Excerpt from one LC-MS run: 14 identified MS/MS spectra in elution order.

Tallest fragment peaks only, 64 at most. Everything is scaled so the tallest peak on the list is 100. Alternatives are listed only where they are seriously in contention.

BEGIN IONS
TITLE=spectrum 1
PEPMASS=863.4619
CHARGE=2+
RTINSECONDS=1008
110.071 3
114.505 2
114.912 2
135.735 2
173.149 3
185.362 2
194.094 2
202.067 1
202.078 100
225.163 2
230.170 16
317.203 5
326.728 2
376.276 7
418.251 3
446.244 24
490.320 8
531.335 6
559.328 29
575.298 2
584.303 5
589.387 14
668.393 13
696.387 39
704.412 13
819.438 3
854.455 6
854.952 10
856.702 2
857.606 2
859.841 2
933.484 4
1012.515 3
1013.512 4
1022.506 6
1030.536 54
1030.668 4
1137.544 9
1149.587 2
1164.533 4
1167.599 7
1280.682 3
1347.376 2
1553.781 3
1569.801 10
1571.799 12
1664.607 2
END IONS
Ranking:
#1 (tmt)-SEIHPNDDVNK(tmt) [99%]
Mods: a TMT 6/10/11-plex tag on the N-terminus and a TMT 6/10/11-plex tag on K11
Backbone bonds with an ion: 10 of 10
Measured neutral mass: 1724.909 Da
Annotated peaks: imm(H) = 110.07; whole tag = 230.17; b1+ = 317.20; y1+ = 376.28; a2+ = 418.25; b2+ = 446.24; y2+ = 490.32; a3+ = 531.34; b3+ = 559.33; y8-H2O++ = 575.30; y8++ = 584.30; y3+ = 589.39; a4+ = 668.39; b4+ = 696.39; y4+ = 704.41; y5+ = 819.44; precursor-H2O++ = 854.46; precursor-NH3++ = 854.95; y6+ = 933.48; y7-H2O+ = 1012.52; y7-NH3+ = 1013.51; b7+ = 1022.51; y7+ = 1030.54; b8+ = 1137.54; y8-H2O+ = 1149.59; y8+ = 1167.60; y9+ = 1280.68

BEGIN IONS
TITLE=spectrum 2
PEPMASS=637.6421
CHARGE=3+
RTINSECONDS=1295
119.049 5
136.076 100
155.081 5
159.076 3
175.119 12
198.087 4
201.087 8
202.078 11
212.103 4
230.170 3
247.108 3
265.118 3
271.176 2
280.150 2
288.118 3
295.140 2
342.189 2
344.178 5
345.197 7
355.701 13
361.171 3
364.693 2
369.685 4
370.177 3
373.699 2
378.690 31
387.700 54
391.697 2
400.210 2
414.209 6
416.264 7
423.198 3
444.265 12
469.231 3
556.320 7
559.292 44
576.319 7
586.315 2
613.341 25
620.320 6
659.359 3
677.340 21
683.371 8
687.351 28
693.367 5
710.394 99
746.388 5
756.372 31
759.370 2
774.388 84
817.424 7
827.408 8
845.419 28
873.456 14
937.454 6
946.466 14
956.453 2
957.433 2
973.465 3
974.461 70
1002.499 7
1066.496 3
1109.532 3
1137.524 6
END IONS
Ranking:
#1 (tmt)-DVDQSAEYPGGM(ox)GALR [99%]
Mods: a TMT 6/10/11-plex tag on the N-terminus and oxidation on M12
Backbone bonds with an ion: 12 of 15
Measured neutral mass: 1909.904 Da
Annotated peaks: imm(Y) = 136.08; int. PG = 155.08; int. SA = 159.08; y1+ = 175.12; int. AE = 201.09; int. PGG = 212.10; whole tag = 230.17; y2-NH3+ = 271.18; int. SAE = 288.12; b1+ = 345.20; y8-CH4SO++ = 355.70; y8++ = 387.70; y4+ = 416.26; b2+ = 444.27; y9++ = 469.23; y6-CH4SO+ = 556.32; b3+ = 559.29; y7-CH4SO+ = 613.34; y6+ = 620.32; a4+ = 659.36; y7+ = 677.34; b4+ = 687.35; y8-CH4SO+ = 710.39; a5+ = 746.39; b5-H2O+ = 756.37; b5+ = 774.39; a6+ = 817.42; b6-H2O+ = 827.41; b6+ = 845.42; y9-CH4SO+ = 873.46; y9+ = 937.45; a7+ = 946.47; b7-H2O+ = 956.45; b7-NH3+ = 957.43; b7+ = 974.46; y10-CH4SO+ = 1002.50; y10+ = 1066.50; a8+ = 1109.53; b8+ = 1137.52

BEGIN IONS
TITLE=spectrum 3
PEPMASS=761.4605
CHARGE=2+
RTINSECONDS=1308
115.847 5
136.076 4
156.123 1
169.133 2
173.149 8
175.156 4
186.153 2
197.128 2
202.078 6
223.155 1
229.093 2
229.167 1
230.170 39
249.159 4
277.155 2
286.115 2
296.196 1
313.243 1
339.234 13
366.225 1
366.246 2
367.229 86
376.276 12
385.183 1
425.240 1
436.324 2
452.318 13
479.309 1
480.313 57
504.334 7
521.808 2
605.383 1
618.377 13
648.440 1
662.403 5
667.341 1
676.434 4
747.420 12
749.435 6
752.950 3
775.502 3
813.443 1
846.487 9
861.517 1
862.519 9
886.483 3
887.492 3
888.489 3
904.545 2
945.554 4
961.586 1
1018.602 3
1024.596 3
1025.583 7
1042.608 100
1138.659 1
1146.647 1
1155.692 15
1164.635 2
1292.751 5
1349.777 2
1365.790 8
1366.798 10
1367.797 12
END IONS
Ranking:
#1 (tmt)-HIPVVENQK(tmt) [99%]
Mods: a TMT 6/10/11-plex tag on the N-terminus and a TMT 6/10/11-plex tag on K9
Backbone bonds with an ion: 8 of 8
Measured neutral mass: 1520.906 Da
Annotated peaks: int. PV-CO = 169.13; int. PV = 197.13; whole tag = 230.17; int. PVV = 296.20; a1+ = 339.23; b1+ = 367.23; y1+ = 376.28; int. PVVE = 425.24; a2+ = 452.32; b2+ = 480.31; y2+ = 504.33; y7++ = 521.81; y3+ = 618.38; a4+ = 648.44; int. PVVENQ = 667.34; b4+ = 676.43; y4+ = 747.42; precursor-NH3++ = 752.95; b5+ = 775.50; y5+ = 846.49; b6+ = 904.55; y6+ = 945.55; y7-H2O+ = 1024.60; y7-NH3+ = 1025.58; y7+ = 1042.61; y8-NH3+ = 1138.66; b8+ = 1146.65; y8+ = 1155.69

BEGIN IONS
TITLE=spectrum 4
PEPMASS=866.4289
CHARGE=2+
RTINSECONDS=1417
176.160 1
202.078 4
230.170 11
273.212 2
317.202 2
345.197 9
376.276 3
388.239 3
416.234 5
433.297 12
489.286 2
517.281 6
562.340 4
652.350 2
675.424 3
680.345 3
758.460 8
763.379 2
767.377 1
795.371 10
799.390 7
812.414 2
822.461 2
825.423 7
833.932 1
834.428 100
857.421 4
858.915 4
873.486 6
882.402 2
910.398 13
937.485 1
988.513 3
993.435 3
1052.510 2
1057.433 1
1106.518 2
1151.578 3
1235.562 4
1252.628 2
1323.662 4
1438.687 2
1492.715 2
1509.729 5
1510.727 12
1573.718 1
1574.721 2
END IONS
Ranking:
#1 (tmt)-DATYDDM(ox)LEGK(tmt) [99%]
Mods: a TMT 6/10/11-plex tag on the N-terminus, oxidation on M7 and a TMT 6/10/11-plex tag on K11
Backbone bonds with an ion: 10 of 10
Measured neutral mass: 1730.843 Da
Annotated peaks: whole tag = 230.17; a1+ = 317.20; b1+ = 345.20; y1+ = 376.28; a2+ = 388.24; b2+ = 416.23; y2+ = 433.30; a3+ = 489.29; b3+ = 517.28; y3+ = 562.34; a4+ = 652.35; y4+ = 675.42; b4+ = 680.35; y5-CH4SO+ = 758.46; a5+ = 767.38; b5+ = 795.37; y5+ = 822.46; precursor-CH4SO++ = 834.43; precursor-H2O++ = 857.42; y6-CH4SO+ = 873.49; a6+ = 882.40; b6+ = 910.40; y6+ = 937.49; y7-CH4SO+ = 988.51; b7-CH4SO+ = 993.44; y7+ = 1052.51; b7+ = 1057.43; b8-CH4SO+ = 1106.52; y8-CH4SO+ = 1151.58; b9-CH4SO+ = 1235.56; y9-CH4SO+ = 1252.63; y10-CH4SO+ = 1323.66

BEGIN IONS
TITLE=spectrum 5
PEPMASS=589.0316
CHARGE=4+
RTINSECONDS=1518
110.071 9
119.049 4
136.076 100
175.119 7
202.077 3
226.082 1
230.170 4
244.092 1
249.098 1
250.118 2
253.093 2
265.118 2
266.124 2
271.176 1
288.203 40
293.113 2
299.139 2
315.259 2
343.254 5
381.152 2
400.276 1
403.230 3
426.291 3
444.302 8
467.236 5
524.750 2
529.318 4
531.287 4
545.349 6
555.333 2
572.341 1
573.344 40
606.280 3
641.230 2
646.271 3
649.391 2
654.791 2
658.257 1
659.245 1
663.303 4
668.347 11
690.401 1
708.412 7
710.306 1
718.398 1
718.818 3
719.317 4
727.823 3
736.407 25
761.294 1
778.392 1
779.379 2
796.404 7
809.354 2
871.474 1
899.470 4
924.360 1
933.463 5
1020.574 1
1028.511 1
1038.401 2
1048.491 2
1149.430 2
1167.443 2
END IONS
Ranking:
#1 (tmt)-LTEYYENYDHQHQDIR [99%]
Mods: a TMT 6/10/11-plex tag on the N-terminus
Backbone bonds with an ion: 15 of 15
Measured neutral mass: 2352.097 Da
Annotated peaks: imm(H) = 110.07; imm(Y) = 136.08; y1+ = 175.12; int. EN-H2O = 226.08; whole tag = 230.17; int. EN = 244.09; int. DH = 253.09; int. EY-CO = 265.12; int. HQ = 266.12; y2-NH3+ = 271.18; y2+ = 288.20; int. EY = 293.11; a1+ = 315.26; b1+ = 343.25; int. DHQ = 381.15; y3+ = 403.23; b2-H2O+ = 426.29; b2+ = 444.30; y7++ = 467.24; y8++ = 524.75; y4+ = 531.29; a3+ = 545.35; b3-H2O+ = 555.33; b3+ = 573.34; y9++ = 606.28; y10-NH3++ = 654.79; y10++ = 663.30; y5+ = 668.35; a4+ = 708.41; b4-H2O+ = 718.40; y11-H2O++ = 718.82; y11-H2O++ iso1 = 719.32; y11++ = 727.82; b4+ = 736.41; y6-H2O+ = 778.39; y6-NH3+ = 779.38; y6+ = 796.40; y12++ = 809.35; a5+ = 871.47; b5+ = 899.47; y7+ = 933.46; b6+ = 1028.51; y8+ = 1048.49

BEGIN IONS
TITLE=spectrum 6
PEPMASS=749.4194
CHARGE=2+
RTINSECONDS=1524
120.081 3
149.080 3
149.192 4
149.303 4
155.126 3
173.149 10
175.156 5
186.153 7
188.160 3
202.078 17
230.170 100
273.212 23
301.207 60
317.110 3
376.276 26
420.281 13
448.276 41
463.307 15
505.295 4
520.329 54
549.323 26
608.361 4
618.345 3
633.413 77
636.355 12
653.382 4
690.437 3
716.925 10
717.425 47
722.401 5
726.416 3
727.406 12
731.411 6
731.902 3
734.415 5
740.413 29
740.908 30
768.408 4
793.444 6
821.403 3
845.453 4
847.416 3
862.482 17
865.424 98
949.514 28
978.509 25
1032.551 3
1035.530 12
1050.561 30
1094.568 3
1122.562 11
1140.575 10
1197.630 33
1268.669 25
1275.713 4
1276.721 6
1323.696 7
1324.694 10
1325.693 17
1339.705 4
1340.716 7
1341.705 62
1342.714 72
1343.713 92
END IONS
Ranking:
#1 (tmt)-AFTSNDIGSK(tmt) [99%]
Mods: a TMT 6/10/11-plex tag on the N-terminus and a TMT 6/10/11-plex tag on K10
Backbone bonds with an ion: 8 of 9
Measured neutral mass: 1496.824 Da
Annotated peaks: imm(F) = 120.08; whole tag = 230.17; a1+ = 273.21; b1+ = 301.21; int. SND = 317.11; y1+ = 376.28; a2+ = 420.28; b2+ = 448.28; y2+ = 463.31; y3+ = 520.33; b3+ = 549.32; a4+ = 608.36; b4-H2O+ = 618.35; y4+ = 633.41; b4+ = 636.36; y5-NH3+ = 731.41; precursor-H2O++ = 740.41; precursor-NH3++ = 740.91; y6-NH3+ = 845.45; b6-H2O+ = 847.42; y6+ = 862.48; b6+ = 865.42; y7+ = 949.51; b7+ = 978.51; y8-H2O+ = 1032.55; b8+ = 1035.53; y8+ = 1050.56; a9+ = 1094.57; b9+ = 1122.56; y9+ = 1197.63

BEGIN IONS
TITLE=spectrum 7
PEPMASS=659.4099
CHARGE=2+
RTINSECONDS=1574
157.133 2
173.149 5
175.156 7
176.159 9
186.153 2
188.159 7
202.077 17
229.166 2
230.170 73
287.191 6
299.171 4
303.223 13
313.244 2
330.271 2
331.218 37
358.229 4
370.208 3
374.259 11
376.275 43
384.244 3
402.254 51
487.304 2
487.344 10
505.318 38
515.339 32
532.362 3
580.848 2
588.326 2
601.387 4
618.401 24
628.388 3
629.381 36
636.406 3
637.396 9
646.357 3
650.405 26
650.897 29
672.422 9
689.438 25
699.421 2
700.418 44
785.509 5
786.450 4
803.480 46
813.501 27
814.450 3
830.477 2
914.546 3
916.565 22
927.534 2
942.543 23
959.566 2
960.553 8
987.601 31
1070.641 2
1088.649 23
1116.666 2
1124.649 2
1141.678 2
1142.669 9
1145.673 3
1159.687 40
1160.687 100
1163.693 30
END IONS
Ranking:
#1 (tmt)-TAINAIEK(tmt) [99%]
Mods: a TMT 6/10/11-plex tag on the N-terminus and a TMT 6/10/11-plex tag on K8
Backbone bonds with an ion: 7 of 7
Measured neutral mass: 1316.805 Da
Annotated peaks: whole tag = 230.17; int. AIN = 299.17; a1+ = 303.22; b1+ = 331.22; int. AINA = 370.21; a2+ = 374.26; y1+ = 376.28; b2-H2O+ = 384.24; b2+ = 402.25; y2-H2O+ = 487.30; a3+ = 487.34; y2+ = 505.32; b3+ = 515.34; a4+ = 601.39; y3+ = 618.40; b4+ = 629.38; precursor-H2O++ = 650.41; precursor-NH3++ = 650.90; a5+ = 672.42; y4+ = 689.44; b5+ = 700.42; a6+ = 785.51; y5-NH3+ = 786.45; y5+ = 803.48; b6+ = 813.50; a7+ = 914.55; y6+ = 916.57; b7+ = 942.54; y7+ = 987.60

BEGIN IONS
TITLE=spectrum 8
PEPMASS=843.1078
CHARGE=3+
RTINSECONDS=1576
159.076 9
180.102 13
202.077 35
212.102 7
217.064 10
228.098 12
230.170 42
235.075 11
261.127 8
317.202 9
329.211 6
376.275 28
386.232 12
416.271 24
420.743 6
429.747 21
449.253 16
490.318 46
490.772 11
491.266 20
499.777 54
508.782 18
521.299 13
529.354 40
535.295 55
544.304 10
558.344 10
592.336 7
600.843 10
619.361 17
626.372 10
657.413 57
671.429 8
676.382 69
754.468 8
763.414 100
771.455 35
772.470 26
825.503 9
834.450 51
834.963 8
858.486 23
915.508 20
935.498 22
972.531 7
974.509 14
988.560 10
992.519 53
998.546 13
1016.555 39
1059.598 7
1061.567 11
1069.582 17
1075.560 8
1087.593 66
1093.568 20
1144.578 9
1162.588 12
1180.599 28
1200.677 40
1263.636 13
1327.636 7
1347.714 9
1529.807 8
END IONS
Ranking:
#1 (tmt)-SVLQNSGTALM(ox)STGTASGENK(tmt) [99%]
Mods: a TMT 6/10/11-plex tag on the N-terminus, oxidation on M11 and a TMT 6/10/11-plex tag on K21
Backbone bonds with an ion: 20 of 20
Measured neutral mass: 2526.302 Da
Annotated peaks: int. GT = 159.08; int. M(ox)S-H2O = 217.06; whole tag = 230.17; int. M(ox)S = 235.08; int. LM(ox) = 261.13; b1+ = 317.20; y1+ = 376.28; b2+ = 416.27; y2+ = 490.32; b3+ = 529.35; y3+ = 619.36; b4+ = 657.41; y4+ = 676.38; y5+ = 763.41; b5+ = 771.46; y6+ = 834.45; b6+ = 858.49; b7+ = 915.51; y7+ = 935.50; y8-H2O+ = 974.51; a8+ = 988.56; y8+ = 992.52; b8-H2O+ = 998.55; b8+ = 1016.56; a9+ = 1059.60; b9-H2O+ = 1069.58; y9-H2O+ = 1075.56; b9+ = 1087.59; y9+ = 1093.57; y10-H2O+ = 1162.59; y10+ = 1180.60; b10+ = 1200.68; y11-CH4SO+ = 1263.64; y11+ = 1327.64; b11+ = 1347.71

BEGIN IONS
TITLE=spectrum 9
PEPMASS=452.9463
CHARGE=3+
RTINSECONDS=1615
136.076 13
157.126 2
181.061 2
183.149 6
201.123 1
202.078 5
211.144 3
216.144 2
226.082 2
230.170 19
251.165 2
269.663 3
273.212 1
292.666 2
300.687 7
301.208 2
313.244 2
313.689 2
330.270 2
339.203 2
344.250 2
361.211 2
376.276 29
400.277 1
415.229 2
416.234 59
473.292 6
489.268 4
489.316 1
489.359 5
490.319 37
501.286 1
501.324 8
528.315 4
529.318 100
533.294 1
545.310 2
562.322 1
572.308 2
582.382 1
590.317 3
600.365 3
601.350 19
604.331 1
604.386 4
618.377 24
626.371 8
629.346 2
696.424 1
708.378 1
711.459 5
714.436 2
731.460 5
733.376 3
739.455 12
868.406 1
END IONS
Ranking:
#1 (tmt)-ADIPLQNK(tmt) [99%]
Mods: a TMT 6/10/11-plex tag on the N-terminus and a TMT 6/10/11-plex tag on K8
Backbone bonds with an ion: 7 of 7
Measured neutral mass: 1355.817 Da
Annotated peaks: int. IP-CO = 183.15; int. IP = 211.14; whole tag = 230.17; a1+ = 273.21; b1+ = 301.21; int. PLQ = 339.20; y1+ = 376.28; b2+ = 416.23; y2-NH3+ = 473.29; y2+ = 490.32; a3+ = 501.32; b3+ = 529.32; y3-H2O+ = 600.37; y3-NH3+ = 601.35; y3+ = 618.38; b4+ = 626.37; a5+ = 711.46; y4-NH3+ = 714.44; y4+ = 731.46; b5+ = 739.46

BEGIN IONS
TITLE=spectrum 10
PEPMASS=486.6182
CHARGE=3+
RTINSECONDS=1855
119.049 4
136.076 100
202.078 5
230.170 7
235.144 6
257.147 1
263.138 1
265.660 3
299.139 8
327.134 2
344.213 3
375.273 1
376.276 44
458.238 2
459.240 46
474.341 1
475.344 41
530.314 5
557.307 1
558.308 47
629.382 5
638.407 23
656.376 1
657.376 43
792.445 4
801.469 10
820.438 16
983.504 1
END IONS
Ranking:
#1 (tmt)-NDVVYYVK(tmt) [99%]
Mods: a TMT 6/10/11-plex tag on the N-terminus and a TMT 6/10/11-plex tag on K8
Backbone bonds with an ion: 7 of 7
Measured neutral mass: 1456.833 Da
Annotated peaks: imm(Y) = 136.08; whole tag = 230.17; int. VY-CO = 235.14; int. VY = 263.14; int. YY-CO = 299.14; int. YY = 327.13; b1+ = 344.21; y1+ = 376.28; b2+ = 459.24; y2+ = 475.34; a3+ = 530.31; b3+ = 558.31; a4+ = 629.38; y3+ = 638.41; b4+ = 657.38; a5+ = 792.45; y4+ = 801.47; b5+ = 820.44; b6+ = 983.50

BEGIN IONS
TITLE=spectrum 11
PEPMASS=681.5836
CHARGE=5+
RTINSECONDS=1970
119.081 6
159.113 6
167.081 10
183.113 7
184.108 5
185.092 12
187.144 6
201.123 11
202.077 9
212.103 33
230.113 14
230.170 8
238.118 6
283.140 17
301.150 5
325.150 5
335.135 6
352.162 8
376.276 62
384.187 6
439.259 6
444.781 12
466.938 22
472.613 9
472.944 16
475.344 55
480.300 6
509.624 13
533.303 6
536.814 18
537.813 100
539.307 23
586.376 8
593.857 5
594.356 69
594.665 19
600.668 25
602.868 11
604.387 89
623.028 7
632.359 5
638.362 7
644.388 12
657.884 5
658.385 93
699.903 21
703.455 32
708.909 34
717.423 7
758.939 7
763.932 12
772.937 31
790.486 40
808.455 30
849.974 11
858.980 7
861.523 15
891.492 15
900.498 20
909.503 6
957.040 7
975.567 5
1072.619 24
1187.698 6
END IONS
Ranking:
#1 (tmt)-K(tmt)VSDADLQTQATTIVTSNPNASVEVK(tmt) [99%]
Mods: a TMT 6/10/11-plex tag on the N-terminus, a TMT 6/10/11-plex tag on K1 and a TMT 6/10/11-plex tag on K26
Backbone bonds with an ion: 18 of 25
Measured neutral mass: 3402.882 Da
Annotated peaks: int. VT-H2O = 183.11; int. NP-CO = 184.11; int. VT = 201.12; int. NP = 212.10; int. QT = 230.11; whole tag = 230.17; int. PNA = 283.14; int. TQA = 301.15; y1+ = 376.28; b4++ = 444.78; y2+ = 475.34; b5++ = 480.30; y8++ = 536.81; b6++ = 537.81; y3-H2O+ = 586.38; b7++ = 594.36; y3+ = 604.39; b8++ = 658.39; b9-H2O++ = 699.90; y4+ = 703.46; b9++ = 708.91; b10-H2O++ = 763.93; b10++ = 772.94; y5+ = 790.49; b11++ = 808.46; b12-H2O++ = 849.97; b12++ = 858.98; y6+ = 861.52; b13-H2O++ = 900.50; b13++ = 909.50; b14-H2O++ = 957.04; y7+ = 975.57; y8+ = 1072.62; b7+ = 1187.70

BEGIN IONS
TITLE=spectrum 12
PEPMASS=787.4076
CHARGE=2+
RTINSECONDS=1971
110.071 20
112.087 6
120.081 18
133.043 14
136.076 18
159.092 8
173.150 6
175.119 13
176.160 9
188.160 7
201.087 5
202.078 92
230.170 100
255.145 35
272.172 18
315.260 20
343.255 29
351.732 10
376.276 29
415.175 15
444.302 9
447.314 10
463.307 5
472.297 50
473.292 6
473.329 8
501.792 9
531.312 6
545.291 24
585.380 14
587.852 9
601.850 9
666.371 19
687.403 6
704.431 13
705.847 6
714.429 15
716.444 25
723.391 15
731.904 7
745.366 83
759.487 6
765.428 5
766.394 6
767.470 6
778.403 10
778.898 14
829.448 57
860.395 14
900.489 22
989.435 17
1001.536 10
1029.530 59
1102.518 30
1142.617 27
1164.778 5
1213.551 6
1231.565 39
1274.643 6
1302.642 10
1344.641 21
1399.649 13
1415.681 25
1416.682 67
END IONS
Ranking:
#1 (tmt)-LEIEDAELC(cam)PR [99%]
Mods: a TMT 6/10/11-plex tag on the N-terminus and carbamidomethylation on C9
Backbone bonds with an ion: 10 of 10
Measured neutral mass: 1572.801 Da
Annotated peaks: imm(R-NH3) = 112.09; imm(C(cam)) = 133.04; y1+ = 175.12; int. AE = 201.09; whole tag = 230.17; y2-NH3+ = 255.15; y2+ = 272.17; a1+ = 315.26; b1+ = 343.26; y3-NH3+ = 415.18; a2+ = 444.30; b2+ = 472.30; y4+ = 545.29; b3+ = 585.38; b4+ = 714.43; y6+ = 745.37; precursor-H2O++ = 778.40; precursor-NH3++ = 778.90; b5+ = 829.45; y7+ = 860.40; b6+ = 900.49; y8+ = 989.44; a7+ = 1001.54; b7+ = 1029.53; y9+ = 1102.52; b8+ = 1142.62; y10-H2O+ = 1213.55; y10+ = 1231.57; a9+ = 1274.64; b9+ = 1302.64

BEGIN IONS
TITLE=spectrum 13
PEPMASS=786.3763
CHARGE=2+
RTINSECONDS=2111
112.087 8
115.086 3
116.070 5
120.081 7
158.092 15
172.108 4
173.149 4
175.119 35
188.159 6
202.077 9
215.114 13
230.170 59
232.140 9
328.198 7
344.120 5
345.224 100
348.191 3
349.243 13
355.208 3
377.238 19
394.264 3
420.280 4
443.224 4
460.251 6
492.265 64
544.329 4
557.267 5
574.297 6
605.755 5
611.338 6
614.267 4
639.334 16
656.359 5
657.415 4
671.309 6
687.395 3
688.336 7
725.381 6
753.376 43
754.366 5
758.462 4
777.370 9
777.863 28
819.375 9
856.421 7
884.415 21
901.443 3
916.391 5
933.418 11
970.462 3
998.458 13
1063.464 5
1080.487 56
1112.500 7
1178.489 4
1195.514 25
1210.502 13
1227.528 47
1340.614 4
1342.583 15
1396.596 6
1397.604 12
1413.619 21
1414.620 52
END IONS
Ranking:
#1 (tmt)-FDFNMNNDLGR [99%]
Mods: a TMT 6/10/11-plex tag on the N-terminus
Backbone bonds with an ion: 10 of 10
Measured neutral mass: 1570.738 Da
Annotated peaks: imm(R-NH3) = 112.09; imm(F) = 120.08; y1-NH3+ = 158.09; y1+ = 175.12; y2-NH3+ = 215.11; whole tag = 230.17; y2+ = 232.14; y3-NH3+ = 328.20; int. NND = 344.12; y3+ = 345.22; a1+ = 349.24; b1+ = 377.24; y4-NH3+ = 443.22; y4+ = 460.25; b2+ = 492.27; y5-NH3+ = 557.27; y5+ = 574.30; a3+ = 611.34; b3+ = 639.33; y6-NH3+ = 671.31; y6+ = 688.34; a4+ = 725.38; b4+ = 753.38; precursor-H2O++ = 777.37; precursor-NH3++ = 777.86; y7+ = 819.38; a5+ = 856.42; b5+ = 884.42; y8-NH3+ = 916.39; y8+ = 933.42; a6+ = 970.46; b6+ = 998.46; y9-NH3+ = 1063.46; y9+ = 1080.49; b7+ = 1112.50; y10-NH3+ = 1178.49; y10+ = 1195.51; b8-NH3+ = 1210.50; b8+ = 1227.53; b9+ = 1340.61

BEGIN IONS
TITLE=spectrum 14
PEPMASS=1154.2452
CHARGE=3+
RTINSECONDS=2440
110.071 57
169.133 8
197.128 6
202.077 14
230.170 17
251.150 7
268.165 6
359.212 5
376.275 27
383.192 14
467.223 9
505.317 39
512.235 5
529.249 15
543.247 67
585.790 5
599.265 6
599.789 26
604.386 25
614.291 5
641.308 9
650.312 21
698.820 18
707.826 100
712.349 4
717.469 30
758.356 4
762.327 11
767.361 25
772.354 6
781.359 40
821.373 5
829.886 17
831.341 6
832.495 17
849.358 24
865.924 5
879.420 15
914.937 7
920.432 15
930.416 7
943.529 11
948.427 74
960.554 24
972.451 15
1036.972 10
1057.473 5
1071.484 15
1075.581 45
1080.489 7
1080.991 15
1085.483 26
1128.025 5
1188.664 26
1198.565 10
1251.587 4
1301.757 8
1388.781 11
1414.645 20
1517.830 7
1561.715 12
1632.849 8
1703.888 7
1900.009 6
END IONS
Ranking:
#1 (tmt)-ENC(cam)ESVHLTDFPVADESLIDQDLVEK(tmt) [99%]
Mods: a TMT 6/10/11-plex tag on the N-terminus, carbamidomethylation on C3 and a TMT 6/10/11-plex tag on K26
Backbone bonds with an ion: 23 of 25
Measured neutral mass: 3459.714 Da
Annotated peaks: imm(H) = 110.07; int. PV-CO = 169.13; int. PV = 197.13; whole tag = 230.17; int. HL = 251.15; int. PVA = 268.17; b1+ = 359.21; y1+ = 376.28; int. PVAD = 383.19; int. HLTD = 467.22; y2+ = 505.32; int. PVADE = 512.24; b7++ = 543.25; int. PVADES = 599.27; b8++ = 599.79; y3+ = 604.39; b9-H2O++ = 641.31; b9++ = 650.31; b10-H2O++ = 698.82; b10++ = 707.83; y4+ = 717.47; b4+ = 762.33; b11-H2O++ = 772.35; b11++ = 781.36; b12-NH3++ = 821.37; b12++ = 829.89; b5-H2O+ = 831.34; y5+ = 832.50; b5+ = 849.36; b13++ = 879.42; b14++ = 914.94; a6+ = 920.43; b6-H2O+ = 930.42; y6-NH3+ = 943.53; b6+ = 948.43; y6+ = 960.55; b15++ = 972.45; b16++ = 1036.97; b17-H2O++ = 1071.48; y7+ = 1075.58; b17++ = 1080.49; b17++ iso1 = 1080.99; b7+ = 1085.48; b18-H2O++ = 1128.03; y8+ = 1188.66; b8+ = 1198.57; y9+ = 1301.76; y10+ = 1388.78; b10+ = 1414.65; y11+ = 1517.83; b11+ = 1561.72; y12+ = 1632.85; y13+ = 1703.89; y15+ = 1900.01

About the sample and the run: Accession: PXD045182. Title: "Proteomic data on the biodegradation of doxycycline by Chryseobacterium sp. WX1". Species: Chryseobacterium sp. P567. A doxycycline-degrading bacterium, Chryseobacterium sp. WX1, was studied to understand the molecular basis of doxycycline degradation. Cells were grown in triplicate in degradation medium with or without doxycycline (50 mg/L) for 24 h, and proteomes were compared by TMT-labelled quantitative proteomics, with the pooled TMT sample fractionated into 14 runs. Sample conditions: strain: WX1; material: cells; time: 24 h; medium: doxycycline degradation medium. Protease: trypsin. The measurements used Orbitrap Exploris 480 as the mass spectrometer and HCD for fragmentation.